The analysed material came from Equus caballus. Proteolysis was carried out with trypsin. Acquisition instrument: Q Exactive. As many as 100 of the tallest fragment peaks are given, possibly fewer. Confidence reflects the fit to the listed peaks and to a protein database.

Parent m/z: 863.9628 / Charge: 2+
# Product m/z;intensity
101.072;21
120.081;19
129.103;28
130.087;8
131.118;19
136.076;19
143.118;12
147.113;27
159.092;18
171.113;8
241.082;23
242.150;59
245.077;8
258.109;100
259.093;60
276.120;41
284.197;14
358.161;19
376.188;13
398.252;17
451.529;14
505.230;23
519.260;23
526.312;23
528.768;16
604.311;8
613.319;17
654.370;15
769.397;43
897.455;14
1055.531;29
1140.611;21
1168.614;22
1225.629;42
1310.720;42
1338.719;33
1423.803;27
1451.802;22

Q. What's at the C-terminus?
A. The residue is glutamate (E).

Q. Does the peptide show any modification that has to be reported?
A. No, there is none to report.

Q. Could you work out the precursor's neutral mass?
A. It comes to 1725.911 Da, via (m/z − 1.00728) × 2.

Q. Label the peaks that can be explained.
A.
276.120  y2
398.252  b4
526.312  b5
654.370  b6
769.397  b7
897.455  b8
1055.531  b10
1168.614  b11
1225.629  b12
613.319  b12++
1338.719  b13
1451.802  b14
258.109  y2-H2O
259.093  y2-NH3
519.260  b10-H2O++
604.311  b12-H2O++
1140.611  a11
1310.720  a13
1423.803  a14
143.118  internal-AV-CO
171.113  internal-AV
242.150  internal-LQ
284.197  internal-LGL
101.072  imm(Q)

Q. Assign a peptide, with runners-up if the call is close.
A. RAAVQQDQTGLGLLQE (0.99)

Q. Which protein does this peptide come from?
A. Jupiter microtubule associated homolog 1 (NT5C, F7A8Z1), residues 319 to 334 (not unique: other genes encoding it, 1).

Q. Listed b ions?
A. b4, b5, b6, b7, b8, b10, b11, b12, b13 and b14.